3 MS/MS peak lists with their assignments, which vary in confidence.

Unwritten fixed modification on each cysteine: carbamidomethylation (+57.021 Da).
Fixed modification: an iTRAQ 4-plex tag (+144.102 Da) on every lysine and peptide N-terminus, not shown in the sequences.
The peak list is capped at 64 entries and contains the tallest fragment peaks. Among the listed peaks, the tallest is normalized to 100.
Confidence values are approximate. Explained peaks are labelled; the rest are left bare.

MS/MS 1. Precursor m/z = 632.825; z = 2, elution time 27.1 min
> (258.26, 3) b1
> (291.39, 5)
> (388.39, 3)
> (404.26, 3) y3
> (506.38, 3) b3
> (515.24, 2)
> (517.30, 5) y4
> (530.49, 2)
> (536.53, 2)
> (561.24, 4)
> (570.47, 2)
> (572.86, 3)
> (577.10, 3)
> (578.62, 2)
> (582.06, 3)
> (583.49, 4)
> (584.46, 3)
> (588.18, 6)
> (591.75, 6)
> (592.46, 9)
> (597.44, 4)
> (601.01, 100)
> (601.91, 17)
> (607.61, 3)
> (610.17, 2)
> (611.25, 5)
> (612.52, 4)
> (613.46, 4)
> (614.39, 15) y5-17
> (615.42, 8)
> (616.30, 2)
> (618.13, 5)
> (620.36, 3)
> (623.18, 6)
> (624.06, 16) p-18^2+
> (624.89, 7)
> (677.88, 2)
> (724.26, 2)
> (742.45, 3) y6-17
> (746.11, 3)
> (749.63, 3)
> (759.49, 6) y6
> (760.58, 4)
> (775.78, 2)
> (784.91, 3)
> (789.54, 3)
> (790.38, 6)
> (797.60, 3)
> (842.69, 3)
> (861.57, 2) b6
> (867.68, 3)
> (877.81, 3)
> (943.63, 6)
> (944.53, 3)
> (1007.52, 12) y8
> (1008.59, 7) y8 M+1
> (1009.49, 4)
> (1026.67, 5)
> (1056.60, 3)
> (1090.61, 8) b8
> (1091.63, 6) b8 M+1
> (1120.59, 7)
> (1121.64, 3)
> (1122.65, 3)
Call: LTM[+15.9949]QNLNDR (prob. 80%); ITM[+15.9949]QNLNDR (prob. 15%)
I/L variants: identical fragment masses.
Neutral mass: 1263.635 Da

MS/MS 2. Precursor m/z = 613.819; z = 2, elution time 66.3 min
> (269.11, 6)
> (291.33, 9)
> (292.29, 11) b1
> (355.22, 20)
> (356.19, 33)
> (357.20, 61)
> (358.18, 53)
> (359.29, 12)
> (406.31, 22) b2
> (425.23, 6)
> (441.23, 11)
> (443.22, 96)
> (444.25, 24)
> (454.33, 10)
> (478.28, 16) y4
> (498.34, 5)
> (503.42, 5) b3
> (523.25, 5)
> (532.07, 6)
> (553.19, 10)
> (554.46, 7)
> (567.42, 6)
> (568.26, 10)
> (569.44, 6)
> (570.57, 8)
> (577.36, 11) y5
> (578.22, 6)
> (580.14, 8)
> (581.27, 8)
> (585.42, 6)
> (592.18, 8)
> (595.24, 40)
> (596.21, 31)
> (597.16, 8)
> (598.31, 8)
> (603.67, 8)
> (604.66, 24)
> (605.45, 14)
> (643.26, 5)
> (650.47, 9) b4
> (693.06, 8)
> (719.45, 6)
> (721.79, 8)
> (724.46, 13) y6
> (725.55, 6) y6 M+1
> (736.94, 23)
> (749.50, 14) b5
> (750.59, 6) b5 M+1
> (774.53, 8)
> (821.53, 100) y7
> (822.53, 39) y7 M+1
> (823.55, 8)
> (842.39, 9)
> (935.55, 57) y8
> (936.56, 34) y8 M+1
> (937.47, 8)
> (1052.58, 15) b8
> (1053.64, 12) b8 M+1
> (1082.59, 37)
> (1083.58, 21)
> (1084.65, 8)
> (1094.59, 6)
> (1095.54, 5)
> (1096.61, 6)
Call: FNPFVTSDR (prob. 90%)
Elemental formula: C53[13C]3H83N14[15N]O16
Neutral mass: 1225.623 Da
Order not fixed by the main ion series: T6-D8

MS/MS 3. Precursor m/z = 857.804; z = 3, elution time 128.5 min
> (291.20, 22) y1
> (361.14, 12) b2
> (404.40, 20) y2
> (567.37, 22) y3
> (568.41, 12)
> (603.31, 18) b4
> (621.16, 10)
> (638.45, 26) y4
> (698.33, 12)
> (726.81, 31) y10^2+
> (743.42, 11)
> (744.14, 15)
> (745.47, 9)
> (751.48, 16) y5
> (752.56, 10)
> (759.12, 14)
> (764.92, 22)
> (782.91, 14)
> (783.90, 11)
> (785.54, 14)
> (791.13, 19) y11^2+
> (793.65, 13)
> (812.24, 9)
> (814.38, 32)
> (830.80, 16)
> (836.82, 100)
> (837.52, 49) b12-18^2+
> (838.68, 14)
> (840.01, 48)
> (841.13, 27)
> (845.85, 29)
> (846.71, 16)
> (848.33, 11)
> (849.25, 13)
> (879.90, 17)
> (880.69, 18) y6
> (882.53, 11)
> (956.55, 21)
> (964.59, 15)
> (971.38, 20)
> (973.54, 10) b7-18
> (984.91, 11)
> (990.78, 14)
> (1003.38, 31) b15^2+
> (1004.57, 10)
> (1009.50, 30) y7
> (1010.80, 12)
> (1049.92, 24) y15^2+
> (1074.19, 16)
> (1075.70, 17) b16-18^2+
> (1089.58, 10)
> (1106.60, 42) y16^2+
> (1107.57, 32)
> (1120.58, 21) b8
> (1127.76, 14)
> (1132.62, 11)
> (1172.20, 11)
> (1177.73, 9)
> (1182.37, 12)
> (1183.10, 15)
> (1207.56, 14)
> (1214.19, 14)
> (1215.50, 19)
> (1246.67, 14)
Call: TDLEM[+15.9949]QIEGLKEELAYLK (prob. 99%)
Elemental formula: C106[13C]9H191N24[15N]3O36S
Source protein: Keratin, type I cytoskeletal 19 (KRT19, P08727)
Organism: Homo sapiens
Neutral mass: 2570.390 Da
Order not fixed by the main ion series: T1-D2, M5-I7, G9-K11

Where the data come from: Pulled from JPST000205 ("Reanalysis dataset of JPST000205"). In terms of species, the sample is from Homo sapiens. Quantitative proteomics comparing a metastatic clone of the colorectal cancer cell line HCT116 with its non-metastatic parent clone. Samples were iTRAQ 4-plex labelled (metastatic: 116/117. Sample details: strain: HCT116; material: cells; health: colorectal cancer; itraq mix: metastatic clone (116, 117) vs non-metastatic parent clone (114, 115). The protein sample was treated with trypsin for digestion. Measured on LTQ Orbitrap Velos. MS2 resolution: low (0.5 m/z tolerance).